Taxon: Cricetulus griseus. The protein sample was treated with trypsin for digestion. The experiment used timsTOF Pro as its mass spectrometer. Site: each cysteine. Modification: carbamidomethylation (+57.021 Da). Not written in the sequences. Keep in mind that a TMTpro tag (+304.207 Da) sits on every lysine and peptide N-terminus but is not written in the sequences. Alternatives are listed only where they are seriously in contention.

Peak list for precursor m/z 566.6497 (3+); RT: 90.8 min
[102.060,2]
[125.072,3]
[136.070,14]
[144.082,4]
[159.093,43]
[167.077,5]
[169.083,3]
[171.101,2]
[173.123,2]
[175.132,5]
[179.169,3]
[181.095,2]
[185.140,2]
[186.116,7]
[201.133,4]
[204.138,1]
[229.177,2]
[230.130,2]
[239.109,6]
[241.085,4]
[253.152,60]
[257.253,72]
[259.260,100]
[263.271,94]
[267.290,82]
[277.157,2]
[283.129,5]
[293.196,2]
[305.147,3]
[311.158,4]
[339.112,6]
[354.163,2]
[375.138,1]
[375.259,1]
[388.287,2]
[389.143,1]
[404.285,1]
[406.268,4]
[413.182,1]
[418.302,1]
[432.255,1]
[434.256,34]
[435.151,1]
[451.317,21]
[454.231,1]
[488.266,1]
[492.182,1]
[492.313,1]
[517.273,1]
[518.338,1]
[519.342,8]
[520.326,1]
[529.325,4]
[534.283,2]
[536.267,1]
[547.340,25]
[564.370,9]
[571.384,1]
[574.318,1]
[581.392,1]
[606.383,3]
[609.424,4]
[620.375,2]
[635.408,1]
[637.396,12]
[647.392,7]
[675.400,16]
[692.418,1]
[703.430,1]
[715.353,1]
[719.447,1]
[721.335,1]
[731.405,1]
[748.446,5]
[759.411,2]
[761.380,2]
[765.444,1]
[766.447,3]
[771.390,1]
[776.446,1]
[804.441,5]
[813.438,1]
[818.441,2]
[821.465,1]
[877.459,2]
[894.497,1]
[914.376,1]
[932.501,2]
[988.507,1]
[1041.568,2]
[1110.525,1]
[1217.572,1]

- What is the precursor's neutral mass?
  Take the m/z, subtract 1.00728, multiply what remains by 3, and you get 1696.927 Da.

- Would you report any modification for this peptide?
  The answer is no.

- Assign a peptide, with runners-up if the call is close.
  * ELQEQEWK - near certain

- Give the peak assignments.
  immonium W 159.093; b1 434.256; b2 547.340; y1 451.317; b3 675.400; y2 637.396; a2 519.342; b4 804.441; b2-18 529.325; y3 766.447; y2-17 620.375; b5 932.501; y4 894.497; a4 776.446

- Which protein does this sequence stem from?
  Intersectin-2 isoform X1 (Itsn2, A0A9J7JX91), residues 411 to 418 (not unique: other genes encoding it, 1).

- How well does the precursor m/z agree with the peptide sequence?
  Calculated m/z: 566.6500; error: -0.5 ppm.